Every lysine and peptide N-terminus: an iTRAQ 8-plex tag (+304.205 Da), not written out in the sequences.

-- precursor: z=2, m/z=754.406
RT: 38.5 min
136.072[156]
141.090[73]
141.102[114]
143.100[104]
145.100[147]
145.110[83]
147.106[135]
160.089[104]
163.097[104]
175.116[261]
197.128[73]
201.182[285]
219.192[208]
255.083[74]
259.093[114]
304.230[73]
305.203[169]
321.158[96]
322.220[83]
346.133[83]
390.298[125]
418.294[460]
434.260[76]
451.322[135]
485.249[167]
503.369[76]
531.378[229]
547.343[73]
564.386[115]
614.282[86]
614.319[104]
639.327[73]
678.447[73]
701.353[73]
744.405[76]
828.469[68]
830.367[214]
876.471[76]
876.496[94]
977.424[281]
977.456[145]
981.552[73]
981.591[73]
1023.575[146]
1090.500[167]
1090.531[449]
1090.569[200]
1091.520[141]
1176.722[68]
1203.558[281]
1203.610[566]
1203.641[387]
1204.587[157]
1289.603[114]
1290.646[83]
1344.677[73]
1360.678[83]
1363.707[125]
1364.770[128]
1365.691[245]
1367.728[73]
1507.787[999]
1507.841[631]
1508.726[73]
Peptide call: LLFSEEFYR, probability 0.99
Modifications: only the fixed ones; Elemental formula: C65[13C]7H106N15[15N]O19; Theoretical neutral mass: 1506.8025 Da; Explained intensity: 25%; Bonds covered: 6 of 8; Source protein: Polyamine aminopropyltransferase (speE, A0A097QR21); Organism: Thermococcus eurythermalis; Measured neutral mass: 1506.797 Da
Matched peaks: 175.116 y1, 485.249 y3, 614.282 y4, 830.367 y6, 977.424 y7, 1090.531 y8, 418.294 b1, 531.378 b2, 678.447 b3, 1023.575 b6, 321.158 y2-NH3, 876.496 b5-H2O, 390.298 a1

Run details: The sample is from Thermococcus eurythermalis. The sample: strain: A501; material: cells; medium: Thermococcales rich medium; genome: CP008887-CP008888. Digestion of the proteins employed trypsin. Instrument used: TripleTOF 5600.